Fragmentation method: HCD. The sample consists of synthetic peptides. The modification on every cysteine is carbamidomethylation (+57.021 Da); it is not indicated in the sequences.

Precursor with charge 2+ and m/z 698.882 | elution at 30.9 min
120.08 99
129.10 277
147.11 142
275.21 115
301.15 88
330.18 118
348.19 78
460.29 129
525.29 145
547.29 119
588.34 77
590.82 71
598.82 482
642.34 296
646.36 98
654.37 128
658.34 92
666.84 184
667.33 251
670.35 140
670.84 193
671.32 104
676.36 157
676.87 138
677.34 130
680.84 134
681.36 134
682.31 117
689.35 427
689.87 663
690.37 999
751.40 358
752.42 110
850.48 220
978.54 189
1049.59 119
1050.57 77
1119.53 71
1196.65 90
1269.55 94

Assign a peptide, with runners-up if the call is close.
LSFAQVYQGQKK [99%]

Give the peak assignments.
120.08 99 immonium F
129.10 277 y1-18
147.11 142 y1
275.21 115 y2
301.15 88 unknown
330.18 118 b3-18
348.19 78 b3
460.29 129 y4
525.29 145 y9^2+
547.29 119 b5
588.34 77 y5
590.82 71 unknown
598.82 482 y10^2+
642.34 296 y11^2+
646.36 98 b6
654.37 128 unknown
658.34 92 unknown
666.84 184 unknown
667.33 251 unknown
670.35 140 unknown
670.84 193 unknown
671.32 104 unknown
676.36 157 unknown
676.87 138 unknown
677.34 130 unknown
680.84 134 unknown
681.36 134 unknown
682.31 117 unknown
689.35 427 unknown
689.87 663 p-18^2+
690.37 999 p-17^2+
751.40 358 y6
752.42 110 unknown
850.48 220 y7
978.54 189 y8
1049.59 119 y9
1050.57 77 unknown
1119.53 71 unknown
1196.65 90 y10
1269.55 94 unknown

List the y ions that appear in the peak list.
y1, y2, y4, y5, y6, y7, y8, y9, y10 and y11.

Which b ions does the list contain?
b3, b5 and b6.